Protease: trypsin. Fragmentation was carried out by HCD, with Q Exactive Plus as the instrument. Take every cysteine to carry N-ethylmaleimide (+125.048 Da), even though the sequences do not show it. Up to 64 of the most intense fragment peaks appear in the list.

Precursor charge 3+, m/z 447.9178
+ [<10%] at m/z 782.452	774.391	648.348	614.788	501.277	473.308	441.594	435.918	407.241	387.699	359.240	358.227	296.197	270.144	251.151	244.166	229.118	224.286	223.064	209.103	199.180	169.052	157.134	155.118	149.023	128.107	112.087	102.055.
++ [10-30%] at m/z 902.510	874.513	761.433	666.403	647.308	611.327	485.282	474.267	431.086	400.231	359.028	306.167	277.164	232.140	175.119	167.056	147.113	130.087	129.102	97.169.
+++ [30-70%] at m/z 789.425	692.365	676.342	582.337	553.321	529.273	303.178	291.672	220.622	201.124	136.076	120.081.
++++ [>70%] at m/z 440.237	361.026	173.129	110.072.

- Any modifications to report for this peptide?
  Negative.

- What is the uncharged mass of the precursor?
  Take the m/z, subtract 1.00728, multiply what remains by 3, and you get 1340.732 Da.

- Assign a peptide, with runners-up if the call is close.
  RGSVEFLLHAGR (confidence 99%)

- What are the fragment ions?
  175.119 y1, 232.140 y2, 303.178 y3, 440.237 y4, 220.622 y4^2+, 553.321 y5, 277.164 y5^2+, 666.403 y6, 407.241 y7^2+, 400.231 b4, 529.273 b5, 676.342 b6, 789.425 b7, 902.510 b8, 501.277 a5, 648.348 a6, 761.433 a7, 874.513 a8, 201.124 int VE-28, 209.103 int HA, 229.118 int VE, 251.151 int LH, 102.055 imm E, 110.072 imm H, 112.087 imm R-17, 120.081 imm F

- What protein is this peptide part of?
  Microsomal triacylglycerol transfer protein (Mtp, Q9VIH3), residues 632 to 643.

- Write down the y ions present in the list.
  y1, y2, y3, y4, y5, y6 and y7.

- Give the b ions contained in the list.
  b4, b5, b6, b7 and b8.

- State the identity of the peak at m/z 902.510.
  The peak at m/z 902.510 comes from b8, that is, the first 8 residues (RGSVEFLL), charge 1+.